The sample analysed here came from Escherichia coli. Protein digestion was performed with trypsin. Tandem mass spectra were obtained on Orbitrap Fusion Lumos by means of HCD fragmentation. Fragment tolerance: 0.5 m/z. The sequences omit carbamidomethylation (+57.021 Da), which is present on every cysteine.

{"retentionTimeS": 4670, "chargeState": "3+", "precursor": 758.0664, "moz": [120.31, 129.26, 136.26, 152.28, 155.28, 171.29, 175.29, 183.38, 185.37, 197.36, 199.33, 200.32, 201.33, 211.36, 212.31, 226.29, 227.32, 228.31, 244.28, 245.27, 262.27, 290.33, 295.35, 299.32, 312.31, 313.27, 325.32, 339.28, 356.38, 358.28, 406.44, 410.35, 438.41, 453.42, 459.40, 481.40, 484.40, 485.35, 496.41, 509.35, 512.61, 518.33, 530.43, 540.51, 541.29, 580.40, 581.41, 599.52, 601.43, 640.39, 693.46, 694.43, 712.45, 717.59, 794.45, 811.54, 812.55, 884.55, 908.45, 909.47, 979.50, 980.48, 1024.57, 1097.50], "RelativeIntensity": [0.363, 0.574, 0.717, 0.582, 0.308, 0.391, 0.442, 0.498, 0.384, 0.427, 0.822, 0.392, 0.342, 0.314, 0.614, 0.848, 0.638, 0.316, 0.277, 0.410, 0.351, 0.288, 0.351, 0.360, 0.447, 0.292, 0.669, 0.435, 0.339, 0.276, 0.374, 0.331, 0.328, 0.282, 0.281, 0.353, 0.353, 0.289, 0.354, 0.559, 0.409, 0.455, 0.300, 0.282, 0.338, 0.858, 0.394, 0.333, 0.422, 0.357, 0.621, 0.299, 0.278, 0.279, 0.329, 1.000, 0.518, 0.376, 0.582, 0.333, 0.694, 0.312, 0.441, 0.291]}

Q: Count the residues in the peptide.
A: A total of 21 residues.

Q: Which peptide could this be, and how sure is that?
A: IIEQPQLSVDAVANTLAGW[Trp->Kynurenin]SR
Probability: 85%

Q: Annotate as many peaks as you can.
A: 580.40 = y5, 199.33 = a2, 979.50 = y9, 693.46 = y6, 908.45 = y8, 509.35 = y4, 175.29 = y1, 484.40 = b4, 262.27 = y2, 356.38 = b3, 909.47 = y8 isotope, 794.45 = y7, 980.48 = y9 isotope, 694.43 = y6 isotope, 244.28 = y2-H2O

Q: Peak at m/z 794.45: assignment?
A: The annotation at m/z 794.45 is y7, which stands for the last 7 residues (TLAGWSR), charge 1+.

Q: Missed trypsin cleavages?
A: There are none.

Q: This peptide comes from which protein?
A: UDP-N-acetylglucosamine--N-acetylmuramyl-(pentapeptide) pyrophosphoryl-undecaprenol N-acetylglucosamine transferase (murG, Q8X9Y8), residues 303 to 323.

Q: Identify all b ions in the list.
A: b3 and b4.